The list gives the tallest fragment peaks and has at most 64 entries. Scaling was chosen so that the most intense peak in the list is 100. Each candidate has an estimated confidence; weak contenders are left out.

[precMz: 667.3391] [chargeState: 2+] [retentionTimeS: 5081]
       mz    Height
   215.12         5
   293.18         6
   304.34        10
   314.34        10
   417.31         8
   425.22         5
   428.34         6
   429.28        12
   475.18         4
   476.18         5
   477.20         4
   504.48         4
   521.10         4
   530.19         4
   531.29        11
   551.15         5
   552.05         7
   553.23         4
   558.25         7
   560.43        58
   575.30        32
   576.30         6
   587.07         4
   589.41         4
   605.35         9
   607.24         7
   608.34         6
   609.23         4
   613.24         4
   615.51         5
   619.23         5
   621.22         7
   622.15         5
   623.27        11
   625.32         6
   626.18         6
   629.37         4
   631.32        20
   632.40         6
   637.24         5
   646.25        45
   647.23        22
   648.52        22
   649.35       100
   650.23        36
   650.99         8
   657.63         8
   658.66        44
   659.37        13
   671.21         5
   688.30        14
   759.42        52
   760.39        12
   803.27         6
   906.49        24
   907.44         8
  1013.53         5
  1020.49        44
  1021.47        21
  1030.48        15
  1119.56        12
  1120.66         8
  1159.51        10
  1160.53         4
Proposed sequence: DVVNFLDNLER
Posterior probability: 99%
Modifications: none | Precursor error: -2.8 ppm | Organism: Borreliella burgdorferi | Stretches of unproven order: D1-V2
Peak annotations: {"b(2)+": 215.12, "y(2)+": 304.34, "b(3)+": 314.34, "y(3)+": 417.31, "b(4)+": 428.34, "y(4)+": 531.29, "b(5)-NH3+": 558.25, "y(9)++": 560.43, "b(5)+": 575.30, "b(5)+ iso1": 576.30, "y(5)-NH3+": 629.37, "y(5)+": 646.25, "y(5)+ iso1": 647.23, "prec-H2O++": 658.66, "b(6)+": 688.30, "y(6)+": 759.42, "y(6)+ iso1": 760.39, "b(7)+": 803.27, "y(7)+": 906.49, "y(7)+ iso1": 907.44, "b(9)-NH3+": 1013.53, "y(8)+": 1020.49, "y(8)+ iso1": 1021.47, "b(9)+": 1030.48, "y(9)+": 1119.56, "y(9)+ iso1": 1120.66, "b(10)+": 1159.51, "b(10)+ iso1": 1160.53}

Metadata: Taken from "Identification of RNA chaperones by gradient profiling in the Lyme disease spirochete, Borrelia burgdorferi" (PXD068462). The sample originates from Borreliella burgdorferi. Conditions of this sample: run type: fraction series; strain: B31-5A4; material: cell lysate; medium: BSK-II medium; extract: glycerol gradient 10-40% fraction; fraction: fraction 3. Protease used: trypsin. Acquisition: CID on LTQ Orbitrap Velos. Fragment m/z values are accurate only to about 0.5.